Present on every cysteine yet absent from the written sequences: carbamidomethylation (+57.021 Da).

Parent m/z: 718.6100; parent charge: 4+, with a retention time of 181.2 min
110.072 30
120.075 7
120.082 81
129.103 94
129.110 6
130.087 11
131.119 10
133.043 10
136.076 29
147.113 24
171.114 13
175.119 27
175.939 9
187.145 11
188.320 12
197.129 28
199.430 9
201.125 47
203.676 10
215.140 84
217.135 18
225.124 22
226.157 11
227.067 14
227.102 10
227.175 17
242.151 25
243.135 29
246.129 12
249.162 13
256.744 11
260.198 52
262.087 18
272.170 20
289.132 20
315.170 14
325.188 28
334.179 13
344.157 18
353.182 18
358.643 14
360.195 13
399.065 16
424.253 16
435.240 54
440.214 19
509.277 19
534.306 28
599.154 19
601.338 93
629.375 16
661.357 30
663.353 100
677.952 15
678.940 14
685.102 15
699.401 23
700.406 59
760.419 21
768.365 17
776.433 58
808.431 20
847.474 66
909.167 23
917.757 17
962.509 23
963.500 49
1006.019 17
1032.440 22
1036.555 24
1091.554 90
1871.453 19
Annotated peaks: {"147.113": "y1", "435.240": "y3", "534.306": "y4", "663.353": "y5", "776.433": "y6", "847.474": "y7", "962.509": "y8", "1091.554": "y9", "226.157": "b2", "129.103": "y1-H2O", "130.087": "y1-NH3", "110.072": "immonium H", "120.082": "immonium F", "133.043": "immonium C(cam)"}
Interpretation: KPFPIN(+0.98)HGETSDETLLEDAIEVCKK, 80%; alternatively KPFPINHGETSDETLLEDAIEVCKK isolated at M+1, 10%
Protein match: Ubiquitin carboxyl-terminal hydrolase isozyme L3 (UCHL3, P15374); Residues: 187-211; Protein's organism: Homo sapiens; Neutral mass: 2870.411 Da

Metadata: The sample under study is from Homo sapiens. Sample details: strain: HEK293T; material: cells; method: Q Exactive, data-dependent MS/MS. Proteins were subjected to digestion with trypsin. Fragmented by HCD.